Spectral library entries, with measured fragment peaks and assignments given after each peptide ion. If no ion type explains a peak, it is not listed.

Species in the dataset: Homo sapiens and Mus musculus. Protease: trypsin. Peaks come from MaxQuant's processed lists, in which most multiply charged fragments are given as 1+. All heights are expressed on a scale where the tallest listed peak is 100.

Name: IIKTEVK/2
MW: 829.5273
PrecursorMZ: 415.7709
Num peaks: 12
102.055 10 immonium E
129.102 70 y1-H2O+
130.086 16 y1-NH3+
147.112 44 y1+
199.180 68 a2+
227.174 16 b2+
246.181 18 y2+
476.267 18 y4+
586.352 9 y5-H2O+
604.364 100 y5+
717.447 55 y6+
830.532 60 prec+
Match confidence: 0.99